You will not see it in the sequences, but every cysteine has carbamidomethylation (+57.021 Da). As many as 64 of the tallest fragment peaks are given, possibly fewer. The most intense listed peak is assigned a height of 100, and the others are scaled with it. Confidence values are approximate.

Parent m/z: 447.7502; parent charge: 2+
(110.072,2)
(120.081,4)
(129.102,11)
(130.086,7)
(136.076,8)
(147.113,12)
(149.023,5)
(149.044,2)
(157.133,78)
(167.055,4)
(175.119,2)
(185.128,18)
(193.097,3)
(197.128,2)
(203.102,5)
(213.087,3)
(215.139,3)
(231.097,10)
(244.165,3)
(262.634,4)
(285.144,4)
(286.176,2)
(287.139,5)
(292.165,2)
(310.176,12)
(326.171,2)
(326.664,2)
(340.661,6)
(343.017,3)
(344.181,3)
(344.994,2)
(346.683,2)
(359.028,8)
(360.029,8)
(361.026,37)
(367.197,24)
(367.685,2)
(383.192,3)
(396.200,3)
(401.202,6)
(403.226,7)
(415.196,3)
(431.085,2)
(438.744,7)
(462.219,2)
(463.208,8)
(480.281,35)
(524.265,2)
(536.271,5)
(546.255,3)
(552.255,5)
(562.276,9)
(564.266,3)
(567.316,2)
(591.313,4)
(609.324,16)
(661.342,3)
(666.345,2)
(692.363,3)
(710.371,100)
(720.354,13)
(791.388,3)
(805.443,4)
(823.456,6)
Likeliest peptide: ALTELGYK
Conf.: 99%
Molecular formula: C41H67N9O13
Theoretical neutral mass: 893.4858 Da
Mass error: +0.0 ppm
Share of listed intensity explained: 69%
Bond coverage: 7 of 7
Protein match: Serine hydroxymethyltransferase, cytosolic (SHMT1, P34896)
Measured neutral mass: 893.486 Da
Stretches of unproven order: none
Interpreted peaks: 710.371 y6, 157.133 a2, 480.281 y4, 367.197 y3, 185.128 b2, 609.324 y5, 147.113 y1, 310.176 y2, 129.102 y1-H2O, 231.097 int(TE), 136.076 immonium Y, 438.744 precursor-H2O^2+, 403.226 y7-H2O^2+, 130.086 y1-NH3, 823.456 y7, 401.202 int(TELG), 203.102 int(TE-CO), 591.313 y5-H2O, 805.443 y7-H2O, 692.363 y6-H2O, 213.087 int(TE-H2O), 215.139 int(LT), 344.181 int(LTE), 346.683 y6-H2O^2+, 292.165 y2-H2O, 326.171 int(LTE-H2O), 286.176 b3, 567.316 b6-H2O, 197.128 int(LT-H2O)

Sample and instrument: The sample is from Homo sapiens. How were the ions fragmented? By HCD.